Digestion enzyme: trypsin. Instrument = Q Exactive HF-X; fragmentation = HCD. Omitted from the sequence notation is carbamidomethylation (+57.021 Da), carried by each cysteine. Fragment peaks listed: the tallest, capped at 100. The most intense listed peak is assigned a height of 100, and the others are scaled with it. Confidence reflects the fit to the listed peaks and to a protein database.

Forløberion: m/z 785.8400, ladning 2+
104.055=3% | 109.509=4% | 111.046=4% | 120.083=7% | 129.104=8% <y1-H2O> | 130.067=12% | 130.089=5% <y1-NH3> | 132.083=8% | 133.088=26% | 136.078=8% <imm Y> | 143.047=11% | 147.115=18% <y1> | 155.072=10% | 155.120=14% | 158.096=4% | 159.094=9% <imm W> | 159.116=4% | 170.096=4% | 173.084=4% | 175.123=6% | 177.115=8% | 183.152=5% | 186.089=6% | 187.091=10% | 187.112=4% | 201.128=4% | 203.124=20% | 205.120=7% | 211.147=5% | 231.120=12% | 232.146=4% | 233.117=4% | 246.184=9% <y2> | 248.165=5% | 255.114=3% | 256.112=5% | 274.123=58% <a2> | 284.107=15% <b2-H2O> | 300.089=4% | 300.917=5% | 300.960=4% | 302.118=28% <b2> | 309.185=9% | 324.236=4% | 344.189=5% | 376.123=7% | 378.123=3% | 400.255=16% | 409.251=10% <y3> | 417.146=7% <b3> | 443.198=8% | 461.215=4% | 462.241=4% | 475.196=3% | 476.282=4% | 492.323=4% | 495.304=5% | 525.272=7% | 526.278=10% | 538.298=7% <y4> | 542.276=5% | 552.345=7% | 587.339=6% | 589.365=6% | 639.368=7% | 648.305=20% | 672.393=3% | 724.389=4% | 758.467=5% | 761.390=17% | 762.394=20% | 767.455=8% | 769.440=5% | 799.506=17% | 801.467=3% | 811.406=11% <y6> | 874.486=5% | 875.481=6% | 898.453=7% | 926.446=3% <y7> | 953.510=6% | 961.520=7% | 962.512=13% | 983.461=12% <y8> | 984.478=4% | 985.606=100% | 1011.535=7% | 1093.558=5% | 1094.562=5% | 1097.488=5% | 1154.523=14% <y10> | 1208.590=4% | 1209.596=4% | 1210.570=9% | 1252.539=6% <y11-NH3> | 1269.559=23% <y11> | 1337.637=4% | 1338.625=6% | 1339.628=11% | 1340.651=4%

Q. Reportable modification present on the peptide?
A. The answer is no.

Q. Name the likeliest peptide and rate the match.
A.
  DWDGNGDSWEYVK (very high)

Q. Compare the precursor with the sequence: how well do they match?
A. Taking 785.8259 as the calculated m/z, the error equals +18.0 ppm.

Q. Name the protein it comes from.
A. Peptide ABC transporter substrate-binding protein (oppA, A0A1D2KMJ9, Brochothrix thermosphacta), residues 223 to 235.